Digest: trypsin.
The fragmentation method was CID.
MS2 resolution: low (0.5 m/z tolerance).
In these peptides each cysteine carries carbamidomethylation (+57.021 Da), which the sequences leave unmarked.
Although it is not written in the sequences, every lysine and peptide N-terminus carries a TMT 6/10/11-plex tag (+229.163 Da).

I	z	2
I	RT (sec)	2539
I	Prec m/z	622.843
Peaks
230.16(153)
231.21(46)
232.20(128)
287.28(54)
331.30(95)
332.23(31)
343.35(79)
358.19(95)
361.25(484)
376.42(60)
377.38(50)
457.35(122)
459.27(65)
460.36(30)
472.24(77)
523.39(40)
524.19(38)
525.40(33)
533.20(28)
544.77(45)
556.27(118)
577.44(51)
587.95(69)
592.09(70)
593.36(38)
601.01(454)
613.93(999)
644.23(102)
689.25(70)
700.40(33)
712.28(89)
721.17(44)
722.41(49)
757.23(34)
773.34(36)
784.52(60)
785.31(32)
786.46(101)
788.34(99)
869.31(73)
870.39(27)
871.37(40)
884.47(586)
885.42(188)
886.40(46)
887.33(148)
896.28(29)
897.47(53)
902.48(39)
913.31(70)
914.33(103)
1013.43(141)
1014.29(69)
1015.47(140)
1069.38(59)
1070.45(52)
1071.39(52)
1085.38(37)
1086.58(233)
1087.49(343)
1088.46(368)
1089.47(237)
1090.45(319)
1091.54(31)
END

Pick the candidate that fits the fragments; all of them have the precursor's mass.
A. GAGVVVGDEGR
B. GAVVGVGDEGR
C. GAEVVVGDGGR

Choose B, GAVVGVGDEGR. The counts of b and y ions that match are 10 for A, 14 for B and 8 for C.

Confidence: 99%
Labelled peaks: {"613.93": "p-H2O++", "884.47": "b8", "361.25": "y3", "885.42": "b8 iso1", "887.33": "y9", "1013.43": "b9", "232.20": "y2", "457.35": "b3", "556.27": "b4", "788.34": "y8", "358.19": "b2", "712.28": "b6", "689.25": "y7", "1014.29": "b9 iso1", "287.28": "b1", "533.20": "y5"}